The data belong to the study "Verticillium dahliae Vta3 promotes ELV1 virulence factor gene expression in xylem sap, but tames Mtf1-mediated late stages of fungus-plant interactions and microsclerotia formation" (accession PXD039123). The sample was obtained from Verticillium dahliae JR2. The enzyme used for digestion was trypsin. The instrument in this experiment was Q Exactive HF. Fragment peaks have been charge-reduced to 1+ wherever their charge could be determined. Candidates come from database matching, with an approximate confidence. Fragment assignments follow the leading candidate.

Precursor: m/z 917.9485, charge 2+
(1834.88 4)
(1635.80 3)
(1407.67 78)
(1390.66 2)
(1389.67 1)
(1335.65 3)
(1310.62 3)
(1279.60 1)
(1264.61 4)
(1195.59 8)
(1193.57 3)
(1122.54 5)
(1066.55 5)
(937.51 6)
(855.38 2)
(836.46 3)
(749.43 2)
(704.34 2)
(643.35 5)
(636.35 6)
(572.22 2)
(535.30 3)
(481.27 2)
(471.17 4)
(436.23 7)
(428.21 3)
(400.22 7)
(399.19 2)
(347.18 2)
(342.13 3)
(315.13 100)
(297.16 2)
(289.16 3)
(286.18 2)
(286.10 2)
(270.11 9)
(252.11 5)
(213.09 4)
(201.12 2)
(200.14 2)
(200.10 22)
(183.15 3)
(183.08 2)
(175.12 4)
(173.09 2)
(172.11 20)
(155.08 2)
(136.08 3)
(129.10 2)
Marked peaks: 175.12 = y1 +R | 289.16 = y2 +N | 436.23 = y3 +F | 535.30 = y4 +V | 636.35 = y5 +T | 749.43 = y6 +L | 836.46 = y7 +S | 937.51 = y8 +T | 1066.55 = y9 +E | 1195.59 = y10 +E | 1310.62 = y11 +D | 1407.67 = y12 +P | 704.34 = y12 2+ | 1635.80 = y14 +DI | 200.10 = b2 +(cam)-AA | 315.13 = b3 +D | 428.21 = b4 +I | 1389.67 = y12-H2O | 1390.66 = y12-NH3 | 172.11 = a2 | 400.22 = a4 | 1834.88 = parent | 201.12 = internal SL | 213.09 = internal PD | 342.13 = internal PDE | 471.17 = internal PDEE | 572.22 = internal PDEET
Match: (cam)-AADIPDEETSLTVFNR
Est. probability: 0.70